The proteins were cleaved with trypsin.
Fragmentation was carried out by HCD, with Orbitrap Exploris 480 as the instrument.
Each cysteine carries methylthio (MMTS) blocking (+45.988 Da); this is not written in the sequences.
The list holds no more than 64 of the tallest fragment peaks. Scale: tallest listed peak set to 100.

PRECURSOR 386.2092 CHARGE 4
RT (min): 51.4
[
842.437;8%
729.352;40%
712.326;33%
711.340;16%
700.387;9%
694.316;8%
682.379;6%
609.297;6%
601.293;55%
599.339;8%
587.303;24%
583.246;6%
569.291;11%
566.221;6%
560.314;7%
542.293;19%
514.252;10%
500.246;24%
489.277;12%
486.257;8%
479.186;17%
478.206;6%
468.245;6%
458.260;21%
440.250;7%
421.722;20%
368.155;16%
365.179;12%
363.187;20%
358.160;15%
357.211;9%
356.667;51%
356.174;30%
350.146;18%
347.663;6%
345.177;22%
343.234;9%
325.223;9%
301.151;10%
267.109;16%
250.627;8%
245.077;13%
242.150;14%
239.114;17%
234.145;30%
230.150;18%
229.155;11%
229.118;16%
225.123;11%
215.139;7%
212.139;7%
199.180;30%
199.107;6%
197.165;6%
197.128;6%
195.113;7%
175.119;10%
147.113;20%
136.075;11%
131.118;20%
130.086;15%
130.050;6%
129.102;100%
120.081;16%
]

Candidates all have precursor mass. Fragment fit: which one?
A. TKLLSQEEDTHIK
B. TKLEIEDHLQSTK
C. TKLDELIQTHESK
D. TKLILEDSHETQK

Candidate C.

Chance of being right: 0.99
Fragment ions:
147.113: y1
234.145: y2
363.187: y3
500.246: y4
250.627: y4(2+)
601.293: y5
301.151: y5(2+)
729.352: y6
365.179: y6(2+)
842.437: y7
421.722: y7(2+)
230.150: b2
343.234: b3
458.260: b4
587.303: b5
700.387: b6
129.102: y1-H2O
130.086: y1-NH3
345.177: y3-H2O
711.340: y6-H2O
712.326: y6-NH3
356.174: y6-H2O(2+)
356.667: y6-NH3(2+)
212.139: b2-H2O
325.223: b3-H2O
440.250: b4-H2O
569.291: b5-H2O
682.379: b6-H2O
229.118: LD internal
239.114: TH internal
242.150: IQ internal
245.077: DE internal
267.109: HE internal
350.146: THE-H2O internal
357.211: KLD internal
358.160: LDE internal
368.155: THE internal
486.257: KLDE internal